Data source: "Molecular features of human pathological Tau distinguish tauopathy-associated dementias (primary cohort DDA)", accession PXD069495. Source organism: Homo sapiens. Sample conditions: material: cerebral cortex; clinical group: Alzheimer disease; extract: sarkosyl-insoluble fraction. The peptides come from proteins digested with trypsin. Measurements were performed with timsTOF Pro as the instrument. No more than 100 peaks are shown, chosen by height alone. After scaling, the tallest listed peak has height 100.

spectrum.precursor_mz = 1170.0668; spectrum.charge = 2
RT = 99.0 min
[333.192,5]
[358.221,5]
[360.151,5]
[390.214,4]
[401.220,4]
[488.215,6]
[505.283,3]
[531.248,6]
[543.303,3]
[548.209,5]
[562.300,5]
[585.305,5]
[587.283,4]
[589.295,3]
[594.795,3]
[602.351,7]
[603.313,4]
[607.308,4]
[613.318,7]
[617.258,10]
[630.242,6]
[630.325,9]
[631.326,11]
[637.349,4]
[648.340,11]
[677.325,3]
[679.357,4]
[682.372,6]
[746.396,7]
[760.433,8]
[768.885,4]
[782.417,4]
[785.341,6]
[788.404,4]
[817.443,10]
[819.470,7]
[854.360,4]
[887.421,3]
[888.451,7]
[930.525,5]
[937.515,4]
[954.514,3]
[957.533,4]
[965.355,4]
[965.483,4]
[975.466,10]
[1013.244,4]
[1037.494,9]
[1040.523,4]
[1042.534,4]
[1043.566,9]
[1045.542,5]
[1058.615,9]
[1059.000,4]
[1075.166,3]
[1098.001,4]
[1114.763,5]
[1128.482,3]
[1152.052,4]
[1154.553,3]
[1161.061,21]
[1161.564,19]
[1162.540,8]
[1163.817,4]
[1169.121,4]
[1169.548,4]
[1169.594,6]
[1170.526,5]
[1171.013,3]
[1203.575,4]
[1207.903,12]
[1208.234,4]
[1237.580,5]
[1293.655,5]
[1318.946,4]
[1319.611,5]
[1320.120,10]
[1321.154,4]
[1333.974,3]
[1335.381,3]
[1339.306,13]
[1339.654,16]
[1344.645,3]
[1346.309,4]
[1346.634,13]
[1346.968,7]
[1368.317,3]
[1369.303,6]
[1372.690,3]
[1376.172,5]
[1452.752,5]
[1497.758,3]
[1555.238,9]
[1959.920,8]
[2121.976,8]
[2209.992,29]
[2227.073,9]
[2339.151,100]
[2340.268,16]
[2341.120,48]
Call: EATWESVSMM[Oxidation]LQLGGTVIGSAR (confidence 55%) or EATWESVSM[Oxidation]MLQLGGTVIGSAR (confidence 35%)
Protein match: ATP-dependent 6-phosphofructokinase, muscle type (PFKM, P08237) | Protein positions: 67-88 | Measured neutral mass: 2338.119 Da
Peak labels under the best match: y3 at 333.192; y4 at 390.214; b4 at 488.215; y6 at 602.351; b5 at 617.258; y8 at 760.433; y15++ at 768.885; b7-H2O at 785.341; y9 at 817.443; y10 at 930.525; y11 at 1058.615; prec-H2O++ at 1161.061; prec-H2O++ M+1 at 1161.564; prec at 2339.151